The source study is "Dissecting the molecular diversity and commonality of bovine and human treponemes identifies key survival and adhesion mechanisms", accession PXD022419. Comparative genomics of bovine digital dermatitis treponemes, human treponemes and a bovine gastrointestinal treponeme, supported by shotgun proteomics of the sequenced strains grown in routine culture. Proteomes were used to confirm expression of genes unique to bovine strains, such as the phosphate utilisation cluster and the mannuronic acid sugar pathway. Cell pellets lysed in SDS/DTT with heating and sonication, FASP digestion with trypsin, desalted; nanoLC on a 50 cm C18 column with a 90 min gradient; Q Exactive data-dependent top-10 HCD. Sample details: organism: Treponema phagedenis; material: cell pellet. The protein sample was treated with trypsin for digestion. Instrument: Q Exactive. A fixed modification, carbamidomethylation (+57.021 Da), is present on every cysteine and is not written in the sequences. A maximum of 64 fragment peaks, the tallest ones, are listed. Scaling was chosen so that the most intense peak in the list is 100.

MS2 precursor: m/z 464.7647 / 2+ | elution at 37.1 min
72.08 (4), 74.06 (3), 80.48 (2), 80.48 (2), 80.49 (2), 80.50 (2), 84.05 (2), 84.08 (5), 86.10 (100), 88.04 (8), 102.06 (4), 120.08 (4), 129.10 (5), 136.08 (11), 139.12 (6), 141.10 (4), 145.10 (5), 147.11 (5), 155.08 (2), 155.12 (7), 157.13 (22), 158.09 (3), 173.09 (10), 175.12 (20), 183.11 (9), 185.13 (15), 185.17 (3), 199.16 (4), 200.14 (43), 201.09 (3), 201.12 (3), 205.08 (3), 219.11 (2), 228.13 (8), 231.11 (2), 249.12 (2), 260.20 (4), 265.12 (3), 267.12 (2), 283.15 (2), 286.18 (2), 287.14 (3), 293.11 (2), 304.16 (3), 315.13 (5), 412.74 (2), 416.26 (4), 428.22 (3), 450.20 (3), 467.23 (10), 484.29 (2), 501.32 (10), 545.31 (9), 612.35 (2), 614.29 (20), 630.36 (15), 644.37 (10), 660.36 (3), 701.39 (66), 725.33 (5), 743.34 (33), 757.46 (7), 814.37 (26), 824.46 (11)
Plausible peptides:
* NIAENLVR: 0.99
Precursor error: +1.1 ppm
Share of listed intensity explained: 50%
Backbone bonds with an ion: 4 of 7
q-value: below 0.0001
Protein: Kinase, PfkB family (FUT82_06480, A0A0B7GQD2)
Position in protein: 103-110
Neutral mass: 927.515 Da
Order taken from the database: N1-I2, N5-V7
Peak assignments: 72.08 Imm-V, 84.05 Imm-E-H2O, 86.10 Imm-L/I, 102.06 Imm-E, 158.09 y1-NH3, 173.09 AE-CO internal, 175.12 y1, 200.14 a2, 201.09 AE internal, 228.13 b2, 315.13 AEN internal, 428.22 b4, 484.29 y4-NH3, 501.32 y4, 612.35 y5-H2O, 630.36 y5, 701.39 y6
Probable second peptide in the scan: LAEFYER, charge 2, m/z 464.23; its peaks: 185.13 b2, 304.16 y2, 467.23 y3, 614.29 y4, 743.34 y5, 814.37 y6